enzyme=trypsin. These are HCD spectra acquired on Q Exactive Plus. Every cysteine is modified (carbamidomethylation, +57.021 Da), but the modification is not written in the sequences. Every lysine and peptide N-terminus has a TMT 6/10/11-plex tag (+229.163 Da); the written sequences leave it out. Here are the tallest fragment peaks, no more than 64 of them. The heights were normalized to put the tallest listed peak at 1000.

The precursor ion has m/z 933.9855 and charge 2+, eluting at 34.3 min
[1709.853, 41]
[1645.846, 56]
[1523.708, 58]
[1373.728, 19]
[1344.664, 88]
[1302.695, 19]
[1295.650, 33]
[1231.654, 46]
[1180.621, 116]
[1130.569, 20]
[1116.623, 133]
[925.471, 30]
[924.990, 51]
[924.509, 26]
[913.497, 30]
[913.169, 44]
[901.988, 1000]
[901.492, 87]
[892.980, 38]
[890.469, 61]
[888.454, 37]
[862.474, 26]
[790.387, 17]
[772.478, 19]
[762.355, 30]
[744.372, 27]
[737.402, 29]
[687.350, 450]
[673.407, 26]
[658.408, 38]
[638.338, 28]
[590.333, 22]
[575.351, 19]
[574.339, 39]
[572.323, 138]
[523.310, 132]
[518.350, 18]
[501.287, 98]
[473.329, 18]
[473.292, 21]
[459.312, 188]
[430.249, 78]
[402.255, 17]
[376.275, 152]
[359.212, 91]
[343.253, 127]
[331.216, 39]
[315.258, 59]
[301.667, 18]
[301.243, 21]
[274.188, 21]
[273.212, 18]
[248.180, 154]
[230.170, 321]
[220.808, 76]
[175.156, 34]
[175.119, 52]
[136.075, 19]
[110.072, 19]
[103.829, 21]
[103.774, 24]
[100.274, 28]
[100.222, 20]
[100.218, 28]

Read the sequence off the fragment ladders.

The precursor ion at m/z 933.9855 carries charge 2+, so its neutral mass is 1865.956 Da.

y series, read from the C-terminus, starting from water plus a proton (19.018):
y1 376.275: +357.257 = K(+229.16)
y2 523.310: +147.035 = M(+15.99)
y3 638.338: +115.028 = D
y4 737.402: +99.064 = V
y 1180.621: +443.219 = an open gap
y 1295.650: +115.029 = perhaps D
From the final y ion to the full peptide (MH+): 571.31 = an open gap

From a start of one proton (1.007), the b ions read from the N-terminal end:
b1 359.212: +358.205 = E with the terminal +229.16
b2 430.249: +71.037 = A
b3 501.287: +71.038 = A
b4 572.323: +71.036 = A
b5 687.350: +115.027 = perhaps D
b6 744.372: +57.022 = G
b 1130.569: +386.197 = an open gap
b 1344.664: +214.095 = a gap that may be D + V (this step gives no order)
From the last b ion to the whole peptide (MH+ - H2O): 504.29 = a gap that may be K(+229.16) + M(+15.99) (this step gives no order)

These singly charged ions give only part of the sequence: EAAA(115.027 Da)G(386.197 Da)VDM[Oxidation]K.

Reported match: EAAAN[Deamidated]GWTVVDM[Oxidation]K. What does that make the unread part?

115.027: N[Deamidated], 115.027 by calculation
386.197: WTV, 386.195 by calculation
The whole peptide comes to 1865.960 Da, against 1865.956 measured.

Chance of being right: 99%
Fragment annotation: y1 +K at 376.275; y2 +M[Oxidation] at 523.310; y3 +D at 638.338; y4 +V at 737.402; y8 at 1180.621; y9 +N[Deamidated] at 1295.650; b1 +E at 359.212; b2 +A at 430.249; b3 +A at 501.287; b4 +A at 572.323; b5 +N[Deamidated] at 687.350; b6 +G at 744.372; b9 +WTV at 1130.569; b11 +VD at 1344.664; y2-CH4SO at 459.312; y3-CH4SO at 574.339; y4-CH4SO at 673.407; y5-CH4SO at 772.478; y8-CH4SO at 1116.623; y9-CH4SO at 1231.654; y10-CH4SO at 1302.695; y11-CH4SO at 1373.728; a1 at 331.216; a2 at 402.255; a3 at 473.292; p-CH4SO(2+) at 901.988; p-NH3(2+) at 925.471; cleaved tag at 230.170